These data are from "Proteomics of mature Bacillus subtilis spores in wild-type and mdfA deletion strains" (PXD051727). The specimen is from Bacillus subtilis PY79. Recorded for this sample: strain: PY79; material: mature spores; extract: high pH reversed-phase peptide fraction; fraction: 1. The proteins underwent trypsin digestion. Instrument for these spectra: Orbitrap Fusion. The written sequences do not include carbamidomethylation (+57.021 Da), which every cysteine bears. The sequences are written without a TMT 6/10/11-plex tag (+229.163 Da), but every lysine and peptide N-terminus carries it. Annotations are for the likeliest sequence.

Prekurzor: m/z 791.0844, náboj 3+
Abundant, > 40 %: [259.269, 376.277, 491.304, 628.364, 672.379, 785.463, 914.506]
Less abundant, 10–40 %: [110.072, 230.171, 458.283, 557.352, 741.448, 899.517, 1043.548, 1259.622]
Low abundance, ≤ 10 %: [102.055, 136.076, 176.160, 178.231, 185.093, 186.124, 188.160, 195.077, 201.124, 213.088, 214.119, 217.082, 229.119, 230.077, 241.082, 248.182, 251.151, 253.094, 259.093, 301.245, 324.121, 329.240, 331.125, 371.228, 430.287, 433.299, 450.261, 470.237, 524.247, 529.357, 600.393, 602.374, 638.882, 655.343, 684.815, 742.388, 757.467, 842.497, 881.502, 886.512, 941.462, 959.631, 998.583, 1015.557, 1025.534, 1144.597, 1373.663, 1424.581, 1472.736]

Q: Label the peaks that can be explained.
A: 376.277: y1 +K | 491.304: y2 +D | 628.364: y3 +H | 741.448: y4 +L | 371.228: y4(2+) | 842.497: y5 +T | 899.517: y6 +G | 450.261: y6(2+) | 998.583: y7 +V | 329.240: b1 +V | 458.283: b2 +E | 557.352: b3 +V | 672.379: b4 +D | 785.463: b5 +I | 914.506: b6 +E | 1043.548: b7 +E | 1144.597: b8 +T | 1259.622: b9 +D | 1373.663: b10 +N | 1472.736: b11 +V | 881.502: y6-H2O | 1025.534: b7-H2O | 301.245: a1 | 430.287: a2 | 529.357: a3 | 757.467: a5 | 886.512: a6 | 1015.557: a7 | 186.124: internal NV-CO | 201.124: internal EV-CO | 214.119: internal NV | 217.082: internal TD | 229.119: internal EV | 230.077: internal DN | 241.082: internal EE-H2O | 251.151: internal LH | 253.094: internal HD | 259.093: internal EE | 331.125: internal TDN | 102.055: imm. E | 110.072: imm. H | 230.171: intact tag

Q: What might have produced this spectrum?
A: VEVDIEETDNVGTLHDK [99%]

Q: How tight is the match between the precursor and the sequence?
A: Calculated m/z 791.0846 implies an error of -0.3 ppm.

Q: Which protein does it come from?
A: Methionyl-tRNA formyltransferase (fmt, P94463), residues 152 to 168.

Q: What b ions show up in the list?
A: b1, b2, b3, b4, b5, b6, b7, b8, b9, b10 and b11.